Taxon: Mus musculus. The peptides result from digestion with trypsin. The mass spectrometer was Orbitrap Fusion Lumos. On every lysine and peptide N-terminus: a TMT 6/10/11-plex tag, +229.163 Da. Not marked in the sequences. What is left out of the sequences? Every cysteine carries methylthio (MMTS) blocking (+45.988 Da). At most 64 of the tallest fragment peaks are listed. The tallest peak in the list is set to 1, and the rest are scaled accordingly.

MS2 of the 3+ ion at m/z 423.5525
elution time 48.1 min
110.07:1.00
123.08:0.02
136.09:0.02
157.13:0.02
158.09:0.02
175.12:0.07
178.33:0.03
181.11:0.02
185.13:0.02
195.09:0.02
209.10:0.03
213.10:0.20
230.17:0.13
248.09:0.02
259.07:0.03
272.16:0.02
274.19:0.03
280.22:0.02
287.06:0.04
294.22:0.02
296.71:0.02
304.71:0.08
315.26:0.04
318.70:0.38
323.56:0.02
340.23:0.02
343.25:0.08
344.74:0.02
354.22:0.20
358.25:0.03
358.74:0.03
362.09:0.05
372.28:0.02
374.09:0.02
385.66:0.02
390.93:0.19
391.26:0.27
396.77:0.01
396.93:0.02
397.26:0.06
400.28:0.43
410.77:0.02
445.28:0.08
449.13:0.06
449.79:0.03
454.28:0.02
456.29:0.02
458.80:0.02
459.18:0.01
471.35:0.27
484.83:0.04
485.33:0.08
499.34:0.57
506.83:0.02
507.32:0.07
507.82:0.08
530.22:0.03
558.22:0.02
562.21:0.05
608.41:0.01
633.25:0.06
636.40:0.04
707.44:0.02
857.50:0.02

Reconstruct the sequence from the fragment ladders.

Precursor record: m/z 423.5525 | charge 3+ | neutral mass 1267.636 Da.

The y series goes from the C-terminus, and its starting value is water plus a proton (19.018):
y2 213.10: +194.08 = possibly G + H (order not shown)
y3 362.09: +148.99 = C(+45.99)
y4 449.13: +87.04 = S
y5 562.21: +113.08 = L/I
y6 633.25: +71.04 = A
Mass difference, last y ion to MH+: 635.39 = an unassigned stretch

b series, read from the N-terminus, starting from a proton (1.007):
b1 343.25: +342.24 = L/I with the terminal +229.16
b2 400.28: +57.03 = G
b3 499.34: +99.06 = V
b4 636.40: +137.06 = H
b5 707.44: +71.04 = A

Combined: LGVHALSC[194.08]. These steps give only the mass of each gap. L = Leu or Ile.

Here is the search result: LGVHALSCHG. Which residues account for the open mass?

HG accounts for the 194.08 gap (calc. 194.080).
The whole peptide comes to 1267.637 Da, against 1267.636 measured.

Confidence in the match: high, 99%
Assignments: imm. H at 110.07 | b3 at 499.34 | b2 at 400.28 | b4²⁺ at 318.70 | a3 at 471.35 | b5²⁺ at 354.22 | y2 at 213.10 | intact tag at 230.17 | b1 at 343.25 | b7-H2O²⁺ at 445.28 | y4 at 449.13 | y6 at 633.25 | y3 at 362.09 | y5 at 562.21 | internal-CH at 287.06 | a1 at 315.26 | b4 at 636.40 | internal-HA at 209.10 | internal-CH-CO at 259.07 | b6²⁺ at 410.77 | internal-AL-CO at 157.13 | internal-AL at 185.13 | y2-H2O at 195.09 | internal-ALS at 272.16 | b5 at 707.44 | internal-SCH at 374.09 | a2 at 372.28 | internal-HA-CO at 181.11 | b7²⁺ at 454.28 | y7²⁺ at 385.66 | a4 at 608.41